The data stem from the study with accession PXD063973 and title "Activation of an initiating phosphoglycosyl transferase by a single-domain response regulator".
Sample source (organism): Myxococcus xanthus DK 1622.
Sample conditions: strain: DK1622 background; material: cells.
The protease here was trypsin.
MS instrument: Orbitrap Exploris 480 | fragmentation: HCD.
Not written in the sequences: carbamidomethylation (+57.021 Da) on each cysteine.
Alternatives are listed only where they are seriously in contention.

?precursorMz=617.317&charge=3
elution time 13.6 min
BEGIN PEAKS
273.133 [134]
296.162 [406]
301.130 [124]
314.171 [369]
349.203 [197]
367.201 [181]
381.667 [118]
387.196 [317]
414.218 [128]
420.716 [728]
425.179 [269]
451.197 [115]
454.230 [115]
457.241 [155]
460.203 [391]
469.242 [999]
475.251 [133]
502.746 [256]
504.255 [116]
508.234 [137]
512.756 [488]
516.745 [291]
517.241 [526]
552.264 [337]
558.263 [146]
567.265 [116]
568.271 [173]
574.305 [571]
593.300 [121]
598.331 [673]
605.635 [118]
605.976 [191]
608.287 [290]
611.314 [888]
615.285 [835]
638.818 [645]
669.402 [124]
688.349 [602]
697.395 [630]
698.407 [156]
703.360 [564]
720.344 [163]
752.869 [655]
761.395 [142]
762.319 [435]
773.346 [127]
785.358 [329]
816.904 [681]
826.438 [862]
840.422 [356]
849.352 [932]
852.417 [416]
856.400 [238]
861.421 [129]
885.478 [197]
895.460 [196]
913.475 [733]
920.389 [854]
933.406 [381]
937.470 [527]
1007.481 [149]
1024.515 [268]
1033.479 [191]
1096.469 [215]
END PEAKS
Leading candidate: ARGELAVESPHEVEQAK
Probability: 99%
Mods: none; Theoretical neutral mass: 1848.9330 Da; Matched intensity: 55%; Backbone bonds with an ion: 11 of 16; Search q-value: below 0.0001; Species: Myxococcus xanthus; Neutral mass: 1848.929 Da; Order taken from the database: A1-A6
Fragment annotation: 469.242: y8++, 611.314: precursor-H2O+++, 826.438: b8+, 913.475: b9+, 420.716: y7++, 816.904: b15++, 598.331: b6+, 752.869: b14++, 638.818: b12++, 697.395: b7+, 688.349: b13++, 574.305: b11++, 703.360: y6+, 937.470: y8+, 512.756: y9++, 852.417: b16++, 840.422: y7+, 1024.515: y9+, 349.203: b7++, 885.478: a9+, 895.460: b9-H2O+, 568.271: y10-H2O++, 457.241: b9++, 1007.481: y9-NH3+, 475.251: y4+, 669.402: a7+, 451.197: int. ESPH
Another precursor seems to contribute: EALASM(ox)GGNPDR [z=2] - 314.171: b3+, 387.196: y3+, 558.263: y5+, 615.285: y6+, 762.319: y7+, 849.352: y8+, 920.389: y9+, 1033.479: y10+